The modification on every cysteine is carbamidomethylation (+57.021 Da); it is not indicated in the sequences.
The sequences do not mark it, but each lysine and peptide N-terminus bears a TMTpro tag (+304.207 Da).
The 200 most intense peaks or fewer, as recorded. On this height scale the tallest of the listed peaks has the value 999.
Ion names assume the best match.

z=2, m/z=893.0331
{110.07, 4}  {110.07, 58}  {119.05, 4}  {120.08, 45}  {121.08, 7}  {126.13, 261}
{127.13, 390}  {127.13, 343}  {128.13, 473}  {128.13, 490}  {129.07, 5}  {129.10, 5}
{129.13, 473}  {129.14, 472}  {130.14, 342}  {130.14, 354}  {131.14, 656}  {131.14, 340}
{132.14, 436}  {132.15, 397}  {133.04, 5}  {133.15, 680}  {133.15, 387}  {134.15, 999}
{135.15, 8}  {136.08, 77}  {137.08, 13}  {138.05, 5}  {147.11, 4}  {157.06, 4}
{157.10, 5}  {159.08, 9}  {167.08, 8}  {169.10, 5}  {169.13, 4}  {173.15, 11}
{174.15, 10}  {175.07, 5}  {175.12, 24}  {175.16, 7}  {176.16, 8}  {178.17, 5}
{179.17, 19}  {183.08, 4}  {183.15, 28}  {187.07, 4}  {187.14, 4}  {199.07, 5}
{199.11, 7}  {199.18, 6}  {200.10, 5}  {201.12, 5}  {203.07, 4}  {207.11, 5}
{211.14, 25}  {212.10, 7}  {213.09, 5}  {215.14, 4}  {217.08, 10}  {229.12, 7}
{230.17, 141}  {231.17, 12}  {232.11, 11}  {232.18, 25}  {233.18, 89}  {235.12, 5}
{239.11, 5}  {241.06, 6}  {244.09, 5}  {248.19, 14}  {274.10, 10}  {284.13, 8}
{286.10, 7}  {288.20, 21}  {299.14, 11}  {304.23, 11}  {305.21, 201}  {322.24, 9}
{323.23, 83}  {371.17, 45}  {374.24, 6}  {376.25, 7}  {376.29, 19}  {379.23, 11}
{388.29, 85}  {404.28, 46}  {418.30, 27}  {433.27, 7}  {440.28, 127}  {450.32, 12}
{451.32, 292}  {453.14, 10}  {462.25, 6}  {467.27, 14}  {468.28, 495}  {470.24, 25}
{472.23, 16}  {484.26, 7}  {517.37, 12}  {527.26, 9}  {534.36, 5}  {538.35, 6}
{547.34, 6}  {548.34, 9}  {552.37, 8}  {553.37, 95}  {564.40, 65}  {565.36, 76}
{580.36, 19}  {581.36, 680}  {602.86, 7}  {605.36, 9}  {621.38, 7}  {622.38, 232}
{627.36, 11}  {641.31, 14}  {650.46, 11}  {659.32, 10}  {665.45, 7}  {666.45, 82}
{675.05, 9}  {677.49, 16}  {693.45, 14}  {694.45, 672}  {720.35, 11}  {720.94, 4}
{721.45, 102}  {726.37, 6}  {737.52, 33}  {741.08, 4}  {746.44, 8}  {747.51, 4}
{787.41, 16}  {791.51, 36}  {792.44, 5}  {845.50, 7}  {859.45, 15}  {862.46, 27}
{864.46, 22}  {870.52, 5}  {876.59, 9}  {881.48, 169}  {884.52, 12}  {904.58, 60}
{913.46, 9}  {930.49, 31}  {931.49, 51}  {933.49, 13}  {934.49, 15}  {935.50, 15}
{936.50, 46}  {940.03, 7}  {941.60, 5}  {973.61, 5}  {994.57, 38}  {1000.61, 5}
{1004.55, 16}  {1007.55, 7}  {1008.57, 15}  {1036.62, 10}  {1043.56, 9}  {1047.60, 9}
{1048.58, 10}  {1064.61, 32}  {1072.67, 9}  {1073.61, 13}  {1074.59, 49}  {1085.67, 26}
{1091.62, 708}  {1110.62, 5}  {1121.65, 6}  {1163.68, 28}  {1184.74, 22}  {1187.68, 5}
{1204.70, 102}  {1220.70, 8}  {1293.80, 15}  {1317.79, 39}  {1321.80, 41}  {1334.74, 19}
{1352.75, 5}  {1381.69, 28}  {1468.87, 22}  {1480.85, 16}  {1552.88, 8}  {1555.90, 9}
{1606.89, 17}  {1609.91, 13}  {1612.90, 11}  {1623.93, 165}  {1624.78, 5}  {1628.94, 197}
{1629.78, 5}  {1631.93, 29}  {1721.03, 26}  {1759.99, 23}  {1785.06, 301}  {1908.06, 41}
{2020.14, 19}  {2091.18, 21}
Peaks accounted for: reporter ion at 126.13 | reporter ion at 127.13 | reporter ion at 127.13 | reporter ion at 128.13 | reporter ion at 128.13 | internal-VG-CO at 129.10 | reporter ion at 129.13 | reporter ion at 129.14 | reporter ion at 130.14 | reporter ion at 130.14 | reporter ion at 131.14 | reporter ion at 131.14 | reporter ion at 132.14 | reporter ion at 132.15 | C(cam) immonium at 133.04 | reporter ion at 133.15 | reporter ion at 133.15 | reporter ion at 134.15 | reporter ion at 135.15 | Y immonium at 136.08 | Y immonium isotope at 137.08 | internal-VG at 157.10 | internal-IP-CO at 183.15 | internal-IP at 211.14 | intact tag at 305.21 | internal-PIC at 371.17 | a1 at 440.28 | y1 at 451.32 | b1 at 468.28 | internal-PICV at 470.24 | internal-IPIC at 484.26 | internal-PICVG at 527.26 | y2-NH3 at 548.34 | a2 at 553.37 | y2 at 565.36 | b2 at 581.36 | y8 2+ at 602.86 | y3-NH3 at 605.36 | y3 at 622.38 | internal-PICVGN at 641.31 | a3 at 666.45 | b3 at 694.45 | y4 at 721.45 | b4 at 791.51 | y5-NH3 at 864.46 | a5 at 876.59 | y5 at 881.48 | prec-NH3 2+ at 884.52 | b5 at 904.58 | y6 at 994.57 | a6 at 1036.62 | b6 at 1064.61 | y7-NH3 at 1074.59 | y7 at 1091.62 | b7 at 1163.68 | y8-NH3 at 1187.68 | y8 at 1204.70 | b8 at 1220.70 | y9 at 1317.79 | b9 at 1334.74 | prec at 1785.06
Top hit: YIIPICVGNK
Estimated probability: 99%
Other candidates: none
Modified residues: only the fixed ones; Formula: C70[13C]14H139N15[15N]4O20S; Monoisotopic mass: 1784.0516 Da; Bond coverage: 9 of 9; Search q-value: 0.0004; Observed mass: 1784.052 Da; Order taken from the database: none

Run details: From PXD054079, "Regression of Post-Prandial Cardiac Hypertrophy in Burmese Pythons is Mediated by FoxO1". Sample species: Python bivittatus. Recorded for this sample: material: heart ventricle tissue; mixed: pooled feeding timepoints (TMT multiplex). Enzyme used for proteolysis: trypsin. The peptides were measured on Q Exactive HF-X. Processing: isotope clusters collapsed and converted to charge 1; other peaks left as measured.